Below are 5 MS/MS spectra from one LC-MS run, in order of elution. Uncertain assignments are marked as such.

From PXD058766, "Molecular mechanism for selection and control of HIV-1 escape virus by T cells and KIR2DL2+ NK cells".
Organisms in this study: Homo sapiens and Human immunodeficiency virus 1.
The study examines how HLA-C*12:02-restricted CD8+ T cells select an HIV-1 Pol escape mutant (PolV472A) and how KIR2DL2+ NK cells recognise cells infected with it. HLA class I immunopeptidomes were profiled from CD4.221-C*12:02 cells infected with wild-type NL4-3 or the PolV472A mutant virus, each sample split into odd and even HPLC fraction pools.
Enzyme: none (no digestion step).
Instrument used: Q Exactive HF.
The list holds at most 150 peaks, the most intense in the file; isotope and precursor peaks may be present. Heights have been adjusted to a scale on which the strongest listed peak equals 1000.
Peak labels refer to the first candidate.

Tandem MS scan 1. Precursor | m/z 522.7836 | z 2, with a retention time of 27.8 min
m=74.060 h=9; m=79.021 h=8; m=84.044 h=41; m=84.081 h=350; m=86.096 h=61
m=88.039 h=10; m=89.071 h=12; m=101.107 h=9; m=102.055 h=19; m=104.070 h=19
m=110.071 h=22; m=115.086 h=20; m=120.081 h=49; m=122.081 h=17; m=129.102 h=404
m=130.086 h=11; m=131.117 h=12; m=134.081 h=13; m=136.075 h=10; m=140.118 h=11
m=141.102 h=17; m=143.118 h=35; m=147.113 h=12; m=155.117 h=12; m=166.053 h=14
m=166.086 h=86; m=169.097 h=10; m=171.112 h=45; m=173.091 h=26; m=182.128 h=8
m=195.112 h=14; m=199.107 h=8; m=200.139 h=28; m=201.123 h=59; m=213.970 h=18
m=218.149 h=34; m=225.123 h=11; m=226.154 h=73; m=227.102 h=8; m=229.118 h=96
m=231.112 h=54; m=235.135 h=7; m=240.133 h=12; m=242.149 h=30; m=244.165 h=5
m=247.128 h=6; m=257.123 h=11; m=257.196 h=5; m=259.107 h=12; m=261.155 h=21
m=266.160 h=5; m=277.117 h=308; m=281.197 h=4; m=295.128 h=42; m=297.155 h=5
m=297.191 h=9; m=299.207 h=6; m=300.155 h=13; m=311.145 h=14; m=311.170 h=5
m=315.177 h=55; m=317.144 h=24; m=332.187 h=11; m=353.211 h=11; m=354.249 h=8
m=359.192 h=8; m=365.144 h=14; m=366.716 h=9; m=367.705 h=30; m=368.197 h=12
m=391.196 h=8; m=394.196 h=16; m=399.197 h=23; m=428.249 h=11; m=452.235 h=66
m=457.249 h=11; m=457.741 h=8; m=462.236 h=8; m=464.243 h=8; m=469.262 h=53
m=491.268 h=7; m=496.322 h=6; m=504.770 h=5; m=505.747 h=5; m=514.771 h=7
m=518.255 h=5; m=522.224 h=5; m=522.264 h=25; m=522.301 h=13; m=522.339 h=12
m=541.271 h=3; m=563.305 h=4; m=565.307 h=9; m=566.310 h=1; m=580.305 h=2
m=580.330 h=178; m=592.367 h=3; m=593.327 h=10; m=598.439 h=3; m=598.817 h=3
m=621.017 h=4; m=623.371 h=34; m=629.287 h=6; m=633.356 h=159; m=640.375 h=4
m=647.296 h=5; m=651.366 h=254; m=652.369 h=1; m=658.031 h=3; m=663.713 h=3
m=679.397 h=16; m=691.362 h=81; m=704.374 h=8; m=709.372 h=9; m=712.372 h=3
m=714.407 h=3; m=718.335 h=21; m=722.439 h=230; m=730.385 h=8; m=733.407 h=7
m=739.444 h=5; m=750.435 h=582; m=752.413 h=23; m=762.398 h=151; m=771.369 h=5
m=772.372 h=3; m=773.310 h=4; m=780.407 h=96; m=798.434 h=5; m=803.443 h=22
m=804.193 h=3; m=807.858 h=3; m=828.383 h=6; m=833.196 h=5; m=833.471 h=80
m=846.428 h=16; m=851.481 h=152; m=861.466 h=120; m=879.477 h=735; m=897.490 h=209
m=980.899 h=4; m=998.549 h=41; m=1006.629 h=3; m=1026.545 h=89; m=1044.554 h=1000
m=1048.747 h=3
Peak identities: 166.086 y1+, 295.128 y2+, 394.196 y3+, 593.327 y5+, 730.385 y6+, 315.177 b3+, 452.235 b4+, 580.330 b5+, 651.366 b6+, 750.435 b7+, 879.477 b8+, 277.117 y2-H2O+, 712.372 y6-H2O+, 563.305 b5-NH3+, 633.356 b6-H2O+, 733.407 b7-NH3+, 366.716 b7-H2O++, 861.466 b8-H2O+, 623.371 a6+, 722.439 a7+, 851.481 a8+, 1044.554 precursor+, 299.207 int. KAV, 300.155 int. AVE, 428.249 int. KAVE, 84.044 imm E-H2O, 84.081 imm K-NH3, 101.107 imm K, 102.055 imm E, 110.071 imm H, 120.081 imm F, 652.369 b6+ isotope
Best hit: SARHKAVEF (confident)
Chemical formula: C46H73N15O13
Intensity explained: 63%
Backbone bonds with an ion: 6 of 8
Organism: Homo sapiens

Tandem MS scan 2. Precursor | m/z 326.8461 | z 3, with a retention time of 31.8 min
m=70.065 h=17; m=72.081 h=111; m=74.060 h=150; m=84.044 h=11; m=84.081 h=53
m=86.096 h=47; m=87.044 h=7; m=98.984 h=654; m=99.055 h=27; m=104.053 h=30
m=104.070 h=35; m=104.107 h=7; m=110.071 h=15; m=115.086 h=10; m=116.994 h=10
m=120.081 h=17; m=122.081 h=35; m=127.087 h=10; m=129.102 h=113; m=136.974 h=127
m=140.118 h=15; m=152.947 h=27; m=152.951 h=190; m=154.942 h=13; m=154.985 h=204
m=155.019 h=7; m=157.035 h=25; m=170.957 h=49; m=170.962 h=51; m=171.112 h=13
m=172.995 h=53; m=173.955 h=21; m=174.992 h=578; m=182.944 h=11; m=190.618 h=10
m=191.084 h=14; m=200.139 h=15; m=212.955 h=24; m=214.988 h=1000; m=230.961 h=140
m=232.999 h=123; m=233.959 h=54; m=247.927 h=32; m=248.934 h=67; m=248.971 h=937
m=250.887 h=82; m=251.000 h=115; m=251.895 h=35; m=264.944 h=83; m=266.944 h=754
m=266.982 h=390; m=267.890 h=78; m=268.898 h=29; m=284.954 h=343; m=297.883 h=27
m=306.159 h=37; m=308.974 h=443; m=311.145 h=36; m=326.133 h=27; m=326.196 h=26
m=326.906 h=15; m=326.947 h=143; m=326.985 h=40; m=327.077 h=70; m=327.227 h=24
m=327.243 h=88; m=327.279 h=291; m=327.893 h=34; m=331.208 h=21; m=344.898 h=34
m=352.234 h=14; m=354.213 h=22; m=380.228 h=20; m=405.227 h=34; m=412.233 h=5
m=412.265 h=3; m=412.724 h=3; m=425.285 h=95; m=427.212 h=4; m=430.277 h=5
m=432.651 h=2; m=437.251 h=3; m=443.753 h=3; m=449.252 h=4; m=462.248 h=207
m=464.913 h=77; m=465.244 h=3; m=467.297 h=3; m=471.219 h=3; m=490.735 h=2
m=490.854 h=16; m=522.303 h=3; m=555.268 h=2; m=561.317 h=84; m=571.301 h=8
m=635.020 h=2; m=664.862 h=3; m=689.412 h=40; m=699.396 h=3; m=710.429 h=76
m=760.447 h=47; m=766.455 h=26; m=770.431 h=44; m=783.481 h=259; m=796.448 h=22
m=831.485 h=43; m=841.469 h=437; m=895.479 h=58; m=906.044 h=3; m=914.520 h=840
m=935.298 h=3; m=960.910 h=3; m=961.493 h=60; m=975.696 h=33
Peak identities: 306.159 y2+, 405.227 y3+, 462.248 y4+, 561.317 y5+, 689.412 y6+, 760.447 y7+, 831.485 y8+, 354.213 b4-CH4SO+, 191.084 a2+, 72.081 imm V, 84.081 imm K-NH3, 104.053 imm M
Best hit: M[Oxidation]AAKVGVRM (probable)
Chemical formula: C40H75N13O11S2
Intensity explained: 7%
Backbone bonds with an ion: 7 of 8

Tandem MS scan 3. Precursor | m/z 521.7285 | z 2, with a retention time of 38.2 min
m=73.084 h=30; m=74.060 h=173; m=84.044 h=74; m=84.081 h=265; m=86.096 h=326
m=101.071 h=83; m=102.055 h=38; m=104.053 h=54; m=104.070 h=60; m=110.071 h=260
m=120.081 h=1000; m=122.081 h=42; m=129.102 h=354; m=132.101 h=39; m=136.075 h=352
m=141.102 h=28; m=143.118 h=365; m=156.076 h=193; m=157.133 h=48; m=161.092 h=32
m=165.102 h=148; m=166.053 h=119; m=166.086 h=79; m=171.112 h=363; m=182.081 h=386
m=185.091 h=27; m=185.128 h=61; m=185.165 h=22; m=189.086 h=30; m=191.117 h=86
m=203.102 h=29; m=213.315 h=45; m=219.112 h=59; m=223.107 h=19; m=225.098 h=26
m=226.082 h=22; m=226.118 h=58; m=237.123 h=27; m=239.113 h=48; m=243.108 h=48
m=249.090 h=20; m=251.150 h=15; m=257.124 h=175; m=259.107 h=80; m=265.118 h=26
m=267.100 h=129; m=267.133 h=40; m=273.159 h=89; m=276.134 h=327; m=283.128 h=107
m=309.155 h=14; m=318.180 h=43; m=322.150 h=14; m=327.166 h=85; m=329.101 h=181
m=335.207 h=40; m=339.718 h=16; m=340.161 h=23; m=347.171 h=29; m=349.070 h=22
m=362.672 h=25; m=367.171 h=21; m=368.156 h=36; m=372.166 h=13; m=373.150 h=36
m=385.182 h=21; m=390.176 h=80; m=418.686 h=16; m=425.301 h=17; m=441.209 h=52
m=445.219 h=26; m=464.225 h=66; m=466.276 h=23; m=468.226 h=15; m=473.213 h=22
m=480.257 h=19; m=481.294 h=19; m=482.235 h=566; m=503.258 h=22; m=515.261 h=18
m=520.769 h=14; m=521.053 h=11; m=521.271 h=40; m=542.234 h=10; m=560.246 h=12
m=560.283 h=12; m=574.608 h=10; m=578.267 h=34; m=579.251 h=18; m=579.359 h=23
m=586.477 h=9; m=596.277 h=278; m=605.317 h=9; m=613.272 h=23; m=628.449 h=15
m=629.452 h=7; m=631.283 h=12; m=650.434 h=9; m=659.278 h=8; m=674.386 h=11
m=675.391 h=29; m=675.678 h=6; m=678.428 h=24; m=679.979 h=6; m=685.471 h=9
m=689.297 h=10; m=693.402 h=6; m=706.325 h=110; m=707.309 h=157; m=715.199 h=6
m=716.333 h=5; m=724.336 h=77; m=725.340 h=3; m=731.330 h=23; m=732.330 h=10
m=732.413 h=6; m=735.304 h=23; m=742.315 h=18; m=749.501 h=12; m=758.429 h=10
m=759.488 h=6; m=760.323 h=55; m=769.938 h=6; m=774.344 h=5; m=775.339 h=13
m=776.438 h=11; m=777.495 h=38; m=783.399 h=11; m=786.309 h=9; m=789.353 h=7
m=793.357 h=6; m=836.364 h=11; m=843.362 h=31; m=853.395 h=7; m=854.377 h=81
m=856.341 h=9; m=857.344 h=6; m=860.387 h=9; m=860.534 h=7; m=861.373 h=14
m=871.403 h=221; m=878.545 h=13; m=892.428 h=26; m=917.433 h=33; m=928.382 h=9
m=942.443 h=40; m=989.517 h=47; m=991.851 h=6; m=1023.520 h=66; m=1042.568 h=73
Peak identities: 182.081 y1+, 283.128 y2+, 189.086 b2+, 473.213 b4+, 560.246 b5+, 631.283 b6+, 760.323 b7+, 861.373 b8+, 265.118 y2-H2O+, 542.234 b5-H2O+, 613.272 b6-H2O+, 742.315 b7-H2O+, 843.362 b8-H2O+, 74.060 a1+, 161.092 a2+, 445.219 a4+, 732.330 a7+, 372.166 int. SFH, 84.044 imm E-H2O, 102.055 imm E, 110.071 imm H, 120.081 imm F, 136.075 imm Y
Best hit: TSFHSAETY (confident)
Chemical formula: C46H63N11O17
Intensity explained: 27%
Backbone bonds with an ion: 6 of 8
Organism: Homo sapiens
Probably mixed in: VAFQNPQTH (2+), giving 156.076 y1+, 171.112 b2+, 257.124 y2+, 318.180 b3+, 385.182 y3+, 482.235 y4+, 560.283 b5+, 596.277 y5+, 724.336 y6+, 871.403 y7+, 942.443 y8+

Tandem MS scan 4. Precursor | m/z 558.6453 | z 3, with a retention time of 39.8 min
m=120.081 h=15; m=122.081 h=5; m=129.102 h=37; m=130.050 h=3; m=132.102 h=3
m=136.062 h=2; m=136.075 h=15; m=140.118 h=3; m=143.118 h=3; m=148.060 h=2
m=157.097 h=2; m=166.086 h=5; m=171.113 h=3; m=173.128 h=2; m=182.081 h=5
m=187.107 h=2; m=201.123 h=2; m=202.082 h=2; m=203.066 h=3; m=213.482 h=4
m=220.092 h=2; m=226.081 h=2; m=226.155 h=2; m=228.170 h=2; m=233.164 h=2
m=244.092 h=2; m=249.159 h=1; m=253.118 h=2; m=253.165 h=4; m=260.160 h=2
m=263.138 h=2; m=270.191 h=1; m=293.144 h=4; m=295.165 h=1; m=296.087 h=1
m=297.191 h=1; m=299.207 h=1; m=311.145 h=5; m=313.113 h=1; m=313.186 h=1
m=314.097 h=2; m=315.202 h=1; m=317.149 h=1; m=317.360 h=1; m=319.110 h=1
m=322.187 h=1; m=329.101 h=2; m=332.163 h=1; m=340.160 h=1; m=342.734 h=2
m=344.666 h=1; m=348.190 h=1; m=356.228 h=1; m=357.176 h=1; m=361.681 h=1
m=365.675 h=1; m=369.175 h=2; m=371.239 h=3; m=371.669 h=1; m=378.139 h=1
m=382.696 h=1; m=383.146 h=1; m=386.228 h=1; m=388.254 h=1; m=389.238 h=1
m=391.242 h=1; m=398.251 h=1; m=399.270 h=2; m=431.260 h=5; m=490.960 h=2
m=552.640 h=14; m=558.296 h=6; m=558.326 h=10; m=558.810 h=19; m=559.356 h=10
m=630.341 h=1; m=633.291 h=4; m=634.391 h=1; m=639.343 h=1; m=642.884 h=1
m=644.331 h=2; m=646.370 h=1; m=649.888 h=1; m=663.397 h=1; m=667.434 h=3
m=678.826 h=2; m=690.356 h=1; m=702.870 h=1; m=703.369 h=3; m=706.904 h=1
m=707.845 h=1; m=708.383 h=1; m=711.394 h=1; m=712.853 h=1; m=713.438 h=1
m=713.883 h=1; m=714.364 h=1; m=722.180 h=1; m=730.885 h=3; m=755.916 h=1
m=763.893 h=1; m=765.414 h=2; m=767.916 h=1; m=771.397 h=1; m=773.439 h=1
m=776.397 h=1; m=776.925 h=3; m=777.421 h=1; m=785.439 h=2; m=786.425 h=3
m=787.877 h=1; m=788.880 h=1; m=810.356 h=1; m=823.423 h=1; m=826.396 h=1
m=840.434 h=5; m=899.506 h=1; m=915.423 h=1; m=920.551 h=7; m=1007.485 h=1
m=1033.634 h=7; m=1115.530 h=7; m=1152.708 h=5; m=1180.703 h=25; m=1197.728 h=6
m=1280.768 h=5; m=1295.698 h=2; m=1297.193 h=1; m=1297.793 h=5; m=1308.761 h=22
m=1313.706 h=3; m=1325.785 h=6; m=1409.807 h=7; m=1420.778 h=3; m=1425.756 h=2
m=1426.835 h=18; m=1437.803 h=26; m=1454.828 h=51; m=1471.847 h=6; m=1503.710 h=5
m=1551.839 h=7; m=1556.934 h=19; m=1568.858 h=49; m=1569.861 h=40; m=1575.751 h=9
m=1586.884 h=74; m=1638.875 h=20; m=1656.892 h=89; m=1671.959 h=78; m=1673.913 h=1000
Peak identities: 220.092 y2+, 1007.485 y8+, 702.870 y11++, 270.191 b2+, 398.251 b3+, 667.434 b5+, 391.242 b6++, 1197.728 b9+, 1325.785 b10+, 663.397 b10++, 1454.828 b11+, 1568.858 b12+, 202.082 y2-H2O+, 203.066 y2-NH3+, 253.165 b2-NH3+, 920.551 b7-NH3+, 1033.634 b8-NH3+, 1180.703 b9-NH3+, 1308.761 b10-NH3+, 1437.803 b11-NH3+, 1551.839 b12-NH3+, 1297.793 a10+, 1426.835 a11+, 552.640 precursor-H2O+++, 1673.913 precursor+, 120.081 imm F, 1569.861 b12+ isotope
Best hit: LRQLRNRLFQENS (possible)

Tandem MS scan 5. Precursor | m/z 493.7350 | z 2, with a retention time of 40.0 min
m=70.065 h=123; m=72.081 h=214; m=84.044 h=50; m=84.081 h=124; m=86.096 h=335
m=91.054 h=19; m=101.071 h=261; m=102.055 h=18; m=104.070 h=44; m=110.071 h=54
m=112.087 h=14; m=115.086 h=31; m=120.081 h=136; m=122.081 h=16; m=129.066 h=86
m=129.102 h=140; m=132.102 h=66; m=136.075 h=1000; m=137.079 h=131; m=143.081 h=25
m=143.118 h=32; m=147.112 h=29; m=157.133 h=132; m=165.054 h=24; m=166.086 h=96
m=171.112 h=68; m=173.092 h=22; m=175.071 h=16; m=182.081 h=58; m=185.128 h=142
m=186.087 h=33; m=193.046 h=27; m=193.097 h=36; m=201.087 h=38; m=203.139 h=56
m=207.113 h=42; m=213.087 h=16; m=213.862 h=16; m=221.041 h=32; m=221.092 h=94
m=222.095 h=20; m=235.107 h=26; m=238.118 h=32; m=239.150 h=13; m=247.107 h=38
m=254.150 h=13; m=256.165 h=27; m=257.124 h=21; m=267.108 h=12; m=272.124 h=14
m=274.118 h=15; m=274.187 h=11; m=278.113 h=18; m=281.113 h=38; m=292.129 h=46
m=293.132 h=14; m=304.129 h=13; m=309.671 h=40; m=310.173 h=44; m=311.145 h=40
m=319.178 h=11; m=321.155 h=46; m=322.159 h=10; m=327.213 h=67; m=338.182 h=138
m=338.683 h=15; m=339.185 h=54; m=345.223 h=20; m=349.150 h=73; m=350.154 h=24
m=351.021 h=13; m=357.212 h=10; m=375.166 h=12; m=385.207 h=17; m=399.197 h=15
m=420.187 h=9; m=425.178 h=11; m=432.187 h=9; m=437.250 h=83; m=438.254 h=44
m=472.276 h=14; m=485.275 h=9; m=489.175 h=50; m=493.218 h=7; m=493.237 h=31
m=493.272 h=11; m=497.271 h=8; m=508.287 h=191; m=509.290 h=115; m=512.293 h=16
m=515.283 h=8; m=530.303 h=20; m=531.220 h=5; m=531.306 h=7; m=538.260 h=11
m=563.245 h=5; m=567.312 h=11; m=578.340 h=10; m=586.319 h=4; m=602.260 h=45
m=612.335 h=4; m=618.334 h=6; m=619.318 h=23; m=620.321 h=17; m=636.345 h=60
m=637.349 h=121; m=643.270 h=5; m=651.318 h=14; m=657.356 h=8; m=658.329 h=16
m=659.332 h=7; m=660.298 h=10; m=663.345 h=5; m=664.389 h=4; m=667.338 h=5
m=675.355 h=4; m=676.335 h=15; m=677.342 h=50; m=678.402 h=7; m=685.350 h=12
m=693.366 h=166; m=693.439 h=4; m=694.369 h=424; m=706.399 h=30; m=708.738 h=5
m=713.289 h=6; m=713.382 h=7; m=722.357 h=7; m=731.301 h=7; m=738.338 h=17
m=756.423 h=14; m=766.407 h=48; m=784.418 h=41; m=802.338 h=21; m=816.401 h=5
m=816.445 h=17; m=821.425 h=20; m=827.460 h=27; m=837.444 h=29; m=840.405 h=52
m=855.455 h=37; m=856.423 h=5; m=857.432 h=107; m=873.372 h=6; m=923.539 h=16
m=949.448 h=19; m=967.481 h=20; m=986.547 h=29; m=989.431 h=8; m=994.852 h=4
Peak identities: 489.175 y4+, 602.260 y5+, 731.301 y6+, 802.338 y7+, 873.372 y8+, 185.128 b2+, 256.165 b3+, 385.207 b4+, 267.108 y2-H2O+, 425.178 y4-CH4SO+, 538.260 y5-CH4SO+, 713.289 y6-H2O+, 738.338 y7-CH4SO+, 157.133 a2+, 357.212 a4+, 84.044 imm E-H2O, 86.096 imm L/I, 102.055 imm E, 110.071 imm H
Best hit: LAAELGM[Oxidation]EH (probable)
Chemical formula: C41H67N11O15S
Intensity explained: 13%
Backbone bonds with an ion: 5 of 8
Organism: Homo sapiens
Probably mixed in: VARPPGQDF (2+), giving 166.086 y1+, 171.112 b2+, 281.113 y2+, 327.213 b3+, 563.245 y5+, 578.340 b6+, 660.298 y6+, 706.399 b7+, 816.401 y7+, 821.425 b8+